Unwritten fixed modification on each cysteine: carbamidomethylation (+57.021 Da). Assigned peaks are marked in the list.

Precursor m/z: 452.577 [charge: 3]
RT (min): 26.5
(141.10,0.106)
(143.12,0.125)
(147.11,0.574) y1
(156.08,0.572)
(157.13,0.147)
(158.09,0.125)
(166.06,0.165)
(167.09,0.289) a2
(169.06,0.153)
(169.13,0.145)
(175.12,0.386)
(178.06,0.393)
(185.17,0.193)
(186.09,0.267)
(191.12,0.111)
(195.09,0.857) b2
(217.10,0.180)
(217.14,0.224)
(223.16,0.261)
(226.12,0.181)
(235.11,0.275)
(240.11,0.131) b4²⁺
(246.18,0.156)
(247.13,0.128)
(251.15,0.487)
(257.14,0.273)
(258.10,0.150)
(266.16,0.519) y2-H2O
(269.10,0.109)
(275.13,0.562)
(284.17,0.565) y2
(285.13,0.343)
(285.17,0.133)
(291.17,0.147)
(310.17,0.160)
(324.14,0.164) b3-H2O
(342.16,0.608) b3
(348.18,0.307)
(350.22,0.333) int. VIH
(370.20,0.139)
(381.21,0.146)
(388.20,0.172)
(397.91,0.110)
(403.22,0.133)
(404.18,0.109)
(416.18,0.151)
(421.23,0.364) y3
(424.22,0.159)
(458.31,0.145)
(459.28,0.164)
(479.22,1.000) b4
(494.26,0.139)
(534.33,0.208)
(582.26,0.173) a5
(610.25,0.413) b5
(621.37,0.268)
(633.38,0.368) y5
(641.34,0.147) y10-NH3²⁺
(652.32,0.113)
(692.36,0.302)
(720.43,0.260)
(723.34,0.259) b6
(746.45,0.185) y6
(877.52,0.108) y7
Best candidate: GHFHMIVIHHK
P(correct): 99%
Could also be: none found
Mods: none
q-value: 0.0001
Organism: Homo sapiens
Measured neutral mass: 1354.709 Da

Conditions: Sample from Homo sapiens. Experimental condition: material: seminal plasma; clinical group: healthy normozoospermic fertile. Cleaved with trypsin. The spectra were recorded on Q Exactive HF.